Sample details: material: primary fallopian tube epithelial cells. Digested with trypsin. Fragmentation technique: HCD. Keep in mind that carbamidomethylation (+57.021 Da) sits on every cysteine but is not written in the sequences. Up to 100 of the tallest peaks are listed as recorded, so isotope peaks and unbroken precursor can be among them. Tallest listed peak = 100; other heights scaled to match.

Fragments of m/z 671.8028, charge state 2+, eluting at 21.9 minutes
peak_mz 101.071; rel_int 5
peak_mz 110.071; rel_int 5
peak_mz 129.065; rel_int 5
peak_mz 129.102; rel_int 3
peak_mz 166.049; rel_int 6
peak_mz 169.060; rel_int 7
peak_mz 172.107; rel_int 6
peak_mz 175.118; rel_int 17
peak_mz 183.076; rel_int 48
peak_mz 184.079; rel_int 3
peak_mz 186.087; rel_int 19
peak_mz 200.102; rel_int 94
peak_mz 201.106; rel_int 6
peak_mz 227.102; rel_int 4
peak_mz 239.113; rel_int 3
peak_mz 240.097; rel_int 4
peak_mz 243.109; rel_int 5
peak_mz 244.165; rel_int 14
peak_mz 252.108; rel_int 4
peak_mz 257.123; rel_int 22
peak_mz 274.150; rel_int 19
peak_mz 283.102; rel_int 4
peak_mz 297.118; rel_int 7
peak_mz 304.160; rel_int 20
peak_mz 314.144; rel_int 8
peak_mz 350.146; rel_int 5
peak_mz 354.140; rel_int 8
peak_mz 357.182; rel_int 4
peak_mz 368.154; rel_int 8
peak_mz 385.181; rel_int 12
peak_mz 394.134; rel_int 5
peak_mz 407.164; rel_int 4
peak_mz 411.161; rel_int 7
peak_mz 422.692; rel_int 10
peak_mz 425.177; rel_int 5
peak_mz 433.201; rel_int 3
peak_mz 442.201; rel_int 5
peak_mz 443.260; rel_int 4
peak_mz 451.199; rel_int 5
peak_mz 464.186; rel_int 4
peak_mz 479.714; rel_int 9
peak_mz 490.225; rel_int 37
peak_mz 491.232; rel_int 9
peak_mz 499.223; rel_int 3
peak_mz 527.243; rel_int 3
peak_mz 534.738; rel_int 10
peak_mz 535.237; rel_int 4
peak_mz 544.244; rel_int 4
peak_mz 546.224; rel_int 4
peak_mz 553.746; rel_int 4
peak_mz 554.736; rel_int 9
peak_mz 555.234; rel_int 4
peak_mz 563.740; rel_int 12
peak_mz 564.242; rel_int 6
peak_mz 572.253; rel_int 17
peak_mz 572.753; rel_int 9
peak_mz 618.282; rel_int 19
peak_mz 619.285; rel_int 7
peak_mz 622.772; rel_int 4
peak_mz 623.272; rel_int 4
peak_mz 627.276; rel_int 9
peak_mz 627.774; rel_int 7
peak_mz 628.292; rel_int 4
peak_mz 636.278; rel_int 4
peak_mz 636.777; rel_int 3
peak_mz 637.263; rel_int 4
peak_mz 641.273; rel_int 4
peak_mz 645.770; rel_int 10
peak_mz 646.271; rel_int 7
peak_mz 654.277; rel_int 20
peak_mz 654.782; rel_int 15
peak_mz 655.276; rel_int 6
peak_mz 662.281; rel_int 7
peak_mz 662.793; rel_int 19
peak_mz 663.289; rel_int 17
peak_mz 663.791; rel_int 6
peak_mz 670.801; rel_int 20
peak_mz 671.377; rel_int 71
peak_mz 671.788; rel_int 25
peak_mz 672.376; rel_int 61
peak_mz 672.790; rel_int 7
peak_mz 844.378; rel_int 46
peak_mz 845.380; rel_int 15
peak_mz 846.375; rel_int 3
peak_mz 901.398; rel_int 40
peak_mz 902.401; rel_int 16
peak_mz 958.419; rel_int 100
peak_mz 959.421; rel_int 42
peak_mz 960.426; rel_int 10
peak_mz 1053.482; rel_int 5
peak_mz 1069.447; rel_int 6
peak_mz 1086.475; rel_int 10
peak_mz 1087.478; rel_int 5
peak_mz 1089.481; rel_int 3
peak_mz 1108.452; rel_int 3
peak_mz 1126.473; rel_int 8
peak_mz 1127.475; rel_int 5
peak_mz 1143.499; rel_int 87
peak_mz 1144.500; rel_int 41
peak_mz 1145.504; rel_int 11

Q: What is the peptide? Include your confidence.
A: AQGQGGPEQGEER
Confidence in the match: confident

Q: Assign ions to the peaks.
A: 101.071 immonium Q, 172.107 a2, 175.118 y1, 183.076 b2-NH3, 184.079 b2-NH3 iso1, 186.087 QG internal, 200.102 b2, 201.106 b2 iso1, 227.102 PE internal, 239.113 b3-H2O, 240.097 b3-NH3, 243.109 GQG internal, 257.123 b3, 304.160 y2, 314.144 QGQ internal, 368.154 b4-NH3, 385.181 b4, 422.692 y7 2+, 425.177 b5-NH3, 433.201 y3, 442.201 b5, 451.199 y8 2+, 479.714 y9 2+, 490.225 y4, 491.232 y4 iso1, 499.223 b6, 534.738 y10-H2O 2+, 535.237 y10-H2O 2+ iso1, 563.740 y11-NH3 2+, 564.242 y11-NH3 2+ iso1, 572.253 y11 2+, 572.753 y11 2+ iso1, 618.282 y5, 619.285 y5 iso1, 627.276 y12-H2O 2+, 627.774 y12-H2O 2+ iso1, 636.278 y12 2+, 636.777 y12 2+ iso1, 662.793 prec-H2O 2+, 844.378 y7, 845.380 y7 iso1, 901.398 y8, 902.401 y8 iso1, 958.419 y9, 959.421 y9 iso1, 960.426 y9 iso2, 1069.447 y10-NH3, 1086.475 y10, 1087.478 y10 iso1, 1126.473 y11-NH3, 1127.475 y11-NH3 iso1, 1143.499 y11, 1144.500 y11 iso1, 1145.504 y11 iso2